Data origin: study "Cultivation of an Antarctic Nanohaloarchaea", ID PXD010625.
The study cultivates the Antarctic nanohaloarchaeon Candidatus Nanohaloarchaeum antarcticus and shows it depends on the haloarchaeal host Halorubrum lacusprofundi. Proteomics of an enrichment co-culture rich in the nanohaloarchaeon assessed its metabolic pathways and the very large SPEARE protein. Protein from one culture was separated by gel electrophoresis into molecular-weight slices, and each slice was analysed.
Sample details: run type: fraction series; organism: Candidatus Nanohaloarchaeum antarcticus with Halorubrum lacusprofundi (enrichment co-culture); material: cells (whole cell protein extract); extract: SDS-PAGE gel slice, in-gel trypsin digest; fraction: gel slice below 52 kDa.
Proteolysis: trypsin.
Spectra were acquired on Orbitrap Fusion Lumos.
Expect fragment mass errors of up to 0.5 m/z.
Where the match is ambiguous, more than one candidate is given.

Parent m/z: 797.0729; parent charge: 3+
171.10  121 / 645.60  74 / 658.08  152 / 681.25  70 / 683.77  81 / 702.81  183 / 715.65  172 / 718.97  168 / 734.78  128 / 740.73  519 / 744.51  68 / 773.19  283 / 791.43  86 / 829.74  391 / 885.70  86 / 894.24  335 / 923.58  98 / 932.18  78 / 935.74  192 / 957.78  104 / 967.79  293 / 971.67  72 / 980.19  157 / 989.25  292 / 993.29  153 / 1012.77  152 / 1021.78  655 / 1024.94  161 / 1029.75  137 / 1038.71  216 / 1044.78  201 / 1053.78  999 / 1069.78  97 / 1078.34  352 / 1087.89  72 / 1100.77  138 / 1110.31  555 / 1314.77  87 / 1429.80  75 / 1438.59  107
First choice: AVLGDM[Oxidation]ELDDTLNKRQEINAK (confidence 99%)
Mods: oxidation on M6
Elemental formula: C99H169N29O37S
Explained intensity: 59%
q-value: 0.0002
Stretches of unproven order: A1-V2, T11-L12, N13-I18, N19-K21
Fragment ions: 1053.78 = y_18++, 1110.31 = y_19++, 740.73 = y_19+++, 829.74 = y_14++, 894.24 = y_15++, 967.79 = y_16++, 773.19 = y_13++, 1044.78 = y_18-H2O++, 702.81 = b_13++ or y_18+++, 715.65 = y_12++, 1024.94 = y_17++, 658.08 = y_11++, 1100.77 = y_9, 1029.75 = b_18++, 171.10 = b_2, 1314.77 = y_11, 791.43 = prec-H2O+++, 683.77 = y_17+++, 1429.80 = y_12